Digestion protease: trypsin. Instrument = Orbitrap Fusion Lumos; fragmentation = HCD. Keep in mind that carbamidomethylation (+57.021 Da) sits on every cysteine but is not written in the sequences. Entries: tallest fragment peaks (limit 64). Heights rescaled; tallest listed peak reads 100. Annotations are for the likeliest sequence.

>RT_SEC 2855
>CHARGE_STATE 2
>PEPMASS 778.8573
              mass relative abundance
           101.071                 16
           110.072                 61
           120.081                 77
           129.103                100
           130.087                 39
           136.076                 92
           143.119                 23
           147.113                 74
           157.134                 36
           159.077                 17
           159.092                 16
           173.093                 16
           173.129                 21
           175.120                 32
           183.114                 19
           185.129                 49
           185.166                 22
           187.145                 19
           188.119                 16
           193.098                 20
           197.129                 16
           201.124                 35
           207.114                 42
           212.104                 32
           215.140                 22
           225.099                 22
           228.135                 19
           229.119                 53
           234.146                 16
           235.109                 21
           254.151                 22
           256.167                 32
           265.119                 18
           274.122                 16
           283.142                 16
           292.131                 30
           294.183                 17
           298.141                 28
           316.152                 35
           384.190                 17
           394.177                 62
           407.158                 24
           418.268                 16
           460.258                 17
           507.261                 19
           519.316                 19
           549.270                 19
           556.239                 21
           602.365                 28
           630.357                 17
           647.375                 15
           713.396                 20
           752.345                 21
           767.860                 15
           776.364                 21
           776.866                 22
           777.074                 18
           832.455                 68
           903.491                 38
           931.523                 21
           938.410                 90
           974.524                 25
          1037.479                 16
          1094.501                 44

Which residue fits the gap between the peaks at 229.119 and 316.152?
That is a gap of 87.033, so it matches serine (S) (residue mass 87.032).

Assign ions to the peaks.
m/z 120.081: imm(F)
m/z 129.103: y1-H2O
m/z 130.087: y1-NH3
m/z 147.113: y1
m/z 201.124: a2
m/z 229.119: b2
m/z 234.146: y2
m/z 274.122: internal-SFG-H2O
m/z 292.131: internal-SFG
m/z 298.141: b3-H2O
m/z 316.152: b3
m/z 394.177: y3
m/z 407.158: internal-DSFG
m/z 507.261: y4
m/z 752.345: y6
m/z 938.410: y8
m/z 1037.479: y9
m/z 1094.501: y10

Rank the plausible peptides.
IDSFGVGENMICSK (confident, 99%)
Another precursor seems to contribute: LAAFGLTEPNAGTDAAGQQTTAVK (3+), giving b2 185.129, b3 256.167, y4 418.268, b5 460.258, y5 519.316, y6 647.375, y8 832.455, y9 903.491, y10 974.524